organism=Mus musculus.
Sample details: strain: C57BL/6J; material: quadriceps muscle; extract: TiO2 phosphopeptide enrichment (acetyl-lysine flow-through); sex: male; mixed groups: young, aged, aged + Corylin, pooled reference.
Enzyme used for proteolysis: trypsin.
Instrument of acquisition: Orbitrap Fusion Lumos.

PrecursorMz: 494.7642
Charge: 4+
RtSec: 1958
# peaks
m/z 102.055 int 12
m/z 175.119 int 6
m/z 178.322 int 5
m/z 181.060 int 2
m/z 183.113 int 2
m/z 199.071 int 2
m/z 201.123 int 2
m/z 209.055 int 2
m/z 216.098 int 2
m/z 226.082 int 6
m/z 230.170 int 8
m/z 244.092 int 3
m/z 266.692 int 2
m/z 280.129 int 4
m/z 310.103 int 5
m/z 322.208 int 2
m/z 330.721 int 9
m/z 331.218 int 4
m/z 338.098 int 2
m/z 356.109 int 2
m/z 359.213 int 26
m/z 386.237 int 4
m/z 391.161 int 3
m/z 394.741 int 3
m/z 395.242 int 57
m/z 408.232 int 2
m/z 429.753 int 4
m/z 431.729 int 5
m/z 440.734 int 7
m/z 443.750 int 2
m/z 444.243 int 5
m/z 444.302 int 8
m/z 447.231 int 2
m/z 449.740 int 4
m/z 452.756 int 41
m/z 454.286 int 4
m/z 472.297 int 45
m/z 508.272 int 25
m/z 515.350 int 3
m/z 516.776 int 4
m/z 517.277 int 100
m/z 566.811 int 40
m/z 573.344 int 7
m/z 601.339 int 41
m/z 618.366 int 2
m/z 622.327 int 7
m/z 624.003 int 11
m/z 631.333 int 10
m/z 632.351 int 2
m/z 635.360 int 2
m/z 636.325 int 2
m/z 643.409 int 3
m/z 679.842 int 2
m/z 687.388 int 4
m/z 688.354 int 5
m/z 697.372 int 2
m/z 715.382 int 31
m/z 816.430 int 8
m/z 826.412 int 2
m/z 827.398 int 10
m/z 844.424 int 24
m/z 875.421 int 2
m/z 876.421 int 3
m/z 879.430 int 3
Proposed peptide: (tmt)-ELENEVEN(deam)EQK(tmt)R
Chance of being right: 95%
Modifications: a TMT 6/10/11-plex tag on the N-terminus, deamidation on N8 and a TMT 6/10/11-plex tag on K11; Error: +0.7 ppm; Share of listed intensity explained: 86%; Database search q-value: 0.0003; Order not shown by the fragments: none
Fragment annotation:
  175.119 y1
  266.692 y2++
  330.721 y3++
  395.242 y4++
  452.756 y5++
  517.277 y6++
  566.811 y7++
  631.333 y8++
  688.354 y9++
  359.213 b1
  472.297 b2
  601.339 b3
  715.382 b4
  844.424 b5
  515.350 y2-NH3
  643.409 y3-NH3
  322.208 y3-NH3++
  386.237 y4-H2O++
  443.750 y5-H2O++
  444.243 y5-NH3++
  508.272 y6-H2O++
  622.327 y8-H2O++
  679.842 y9-NH3++
  454.286 b2-H2O
  697.372 b4-H2O
  826.412 b5-H2O
  827.398 b5-NH3
  331.218 a1
  444.302 a2
  573.344 a3
  687.388 a4
  816.430 a5
  216.098 int(EN-CO)
  226.082 int(EN-H2O)
  244.092 int(EN)
  102.055 immonium E
  230.170 tag ion